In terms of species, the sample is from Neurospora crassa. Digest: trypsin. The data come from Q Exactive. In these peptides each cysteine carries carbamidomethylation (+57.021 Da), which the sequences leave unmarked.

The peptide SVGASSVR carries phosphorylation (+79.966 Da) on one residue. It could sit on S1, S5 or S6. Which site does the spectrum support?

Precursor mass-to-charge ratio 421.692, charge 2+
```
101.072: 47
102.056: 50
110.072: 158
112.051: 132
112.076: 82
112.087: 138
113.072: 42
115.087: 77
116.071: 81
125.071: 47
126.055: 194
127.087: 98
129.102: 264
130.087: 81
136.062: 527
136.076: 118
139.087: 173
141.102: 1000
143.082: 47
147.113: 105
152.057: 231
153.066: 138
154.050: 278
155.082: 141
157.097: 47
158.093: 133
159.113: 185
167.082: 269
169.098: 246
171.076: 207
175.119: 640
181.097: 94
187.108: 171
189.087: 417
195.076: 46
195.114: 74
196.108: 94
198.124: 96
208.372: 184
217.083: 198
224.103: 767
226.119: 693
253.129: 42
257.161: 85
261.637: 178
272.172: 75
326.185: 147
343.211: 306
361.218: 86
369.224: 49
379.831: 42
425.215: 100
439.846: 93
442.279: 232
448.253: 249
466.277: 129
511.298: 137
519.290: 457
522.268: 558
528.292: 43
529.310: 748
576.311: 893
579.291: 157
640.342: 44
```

When tested against y4 at 448.253, y5 at 519.290 and y6 at 576.311, the placement at S1 holds and the placement at S5 does not. What is seen for y4 at 448.253, y5 at 519.290 and y6 at 576.311 fits S1 and does not fit S6. The site of modification is S1; the peptide is S(+79.97)VGASSVR.

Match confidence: 0.99
Ions assigned:
- 112.087: imm R-NH3
- 158.093: y1-NH3
- 169.098: b2-H3PO4
- 175.119: y1
- 226.119: b3-H3PO4
- 257.161: y2-NH3
- 343.211: y3-H2O
- 361.218: y3
- 448.253: y4
- 519.290: y5
- 576.311: y6